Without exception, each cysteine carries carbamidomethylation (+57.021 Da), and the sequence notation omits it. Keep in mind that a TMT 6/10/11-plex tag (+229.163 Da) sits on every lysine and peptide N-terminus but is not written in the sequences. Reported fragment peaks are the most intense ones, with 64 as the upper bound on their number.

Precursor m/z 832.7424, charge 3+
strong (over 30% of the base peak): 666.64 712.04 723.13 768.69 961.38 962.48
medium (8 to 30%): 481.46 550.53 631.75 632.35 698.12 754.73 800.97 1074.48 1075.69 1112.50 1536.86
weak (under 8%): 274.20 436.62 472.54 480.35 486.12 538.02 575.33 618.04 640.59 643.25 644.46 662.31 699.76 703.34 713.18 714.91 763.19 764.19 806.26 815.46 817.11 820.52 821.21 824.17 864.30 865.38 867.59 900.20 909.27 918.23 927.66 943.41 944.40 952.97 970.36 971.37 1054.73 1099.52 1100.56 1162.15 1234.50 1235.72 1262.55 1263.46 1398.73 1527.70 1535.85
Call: LHYPMVEYCIPTTSGEDVR - high
Chemical formula: C107[13C]4H171N26[15N]O34S2
Precursor error: +1.0 ppm
Explained intensity: 56%
Taxon: Mus musculus
Interpreted peaks:
m/z 961.38: y9 or b14^2+
m/z 768.69: b10^2+
m/z 712.04: b9^2+
m/z 550.53: b7^2+
m/z 481.46: y9^2+
m/z 631.75: b8^2+
m/z 754.73: y13-H2O^2+
m/z 1112.50: b17^2+
m/z 1074.48: y10
m/z 662.31: y6
m/z 618.04: y11^2+
m/z 643.25: b3
m/z 274.20: y2
m/z 817.11: b11^2+
m/z 763.19: y7
m/z 1234.50: y11
m/z 1535.85: b10
m/z 575.33: y5
m/z 1099.52: b7
m/z 864.30: y8
m/z 970.36: b6
m/z 943.41: y9-H2O
m/z 1100.56: b7 13C
m/z 927.66: y16^2+
m/z 538.02: y10^2+
m/z 971.37: b6 13C
m/z 1054.73: b16^2+
m/z 1262.55: b8
m/z 867.59: b12^2+
m/z 764.19: y7 13C
m/z 480.35: b2
m/z 865.38: y8 13C

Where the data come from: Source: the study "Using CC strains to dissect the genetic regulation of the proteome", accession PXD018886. Organism(s): Mus musculus. Experimental condition: material: liver; strain: Collaborative Cross inbred strains (mixed); mixed: 10 Collaborative Cross mice of both sexes plus pooled reference channel. Enzymatic digestion was performed using trypsin. Instrument = Orbitrap Fusion Lumos; fragmentation = CID. Fragment masses are of low resolution, good to about 0.5 m/z.